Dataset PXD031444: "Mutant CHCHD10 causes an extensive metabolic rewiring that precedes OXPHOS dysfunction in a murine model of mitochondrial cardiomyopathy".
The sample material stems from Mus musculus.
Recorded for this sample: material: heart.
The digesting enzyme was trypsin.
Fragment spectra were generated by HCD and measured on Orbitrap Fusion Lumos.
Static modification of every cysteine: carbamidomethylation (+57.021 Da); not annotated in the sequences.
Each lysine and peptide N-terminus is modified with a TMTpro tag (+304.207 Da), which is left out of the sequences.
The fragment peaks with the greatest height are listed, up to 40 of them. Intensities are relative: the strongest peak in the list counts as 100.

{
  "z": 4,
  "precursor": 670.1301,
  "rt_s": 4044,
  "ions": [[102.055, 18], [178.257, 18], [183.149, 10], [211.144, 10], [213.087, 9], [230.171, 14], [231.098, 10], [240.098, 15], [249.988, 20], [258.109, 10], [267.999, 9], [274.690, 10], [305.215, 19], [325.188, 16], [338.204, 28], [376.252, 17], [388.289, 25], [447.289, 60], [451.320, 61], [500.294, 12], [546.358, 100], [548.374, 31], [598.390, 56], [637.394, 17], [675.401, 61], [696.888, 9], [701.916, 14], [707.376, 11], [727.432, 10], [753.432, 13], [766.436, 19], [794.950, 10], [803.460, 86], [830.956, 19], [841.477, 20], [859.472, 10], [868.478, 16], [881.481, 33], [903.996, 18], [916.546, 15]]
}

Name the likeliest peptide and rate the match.
* AAVEQLTEEQ[Deamidated]KNEFK: high, 95%

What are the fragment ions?
y1 +K 451.32
y2 +F 598.39
y3 +E 727.43
y4 +N 841.48
y5^2 +K 637.39
y6^2 +Q[Deamidated] 701.92
y7^2 +E 766.44
y8^2 +E 830.96
y9^2 +T 881.48
b1 +A 376.25
b2 +A 447.29
b3 +V 546.36
b4 +E 675.40
b5 +Q 803.46
b6 +L 916.55
TE-H2O internal 213.09
TE internal 231.10
EQ-H2O internal 240.10
EQ internal 258.11
imm(E) 102.06
tag ion 305.22

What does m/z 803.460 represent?
It is b5 at m/z 803.460: the first 5 residues (AAVEQ), charge 1+.

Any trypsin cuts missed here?
The missed-cleavage count is 1, with no cut after K11.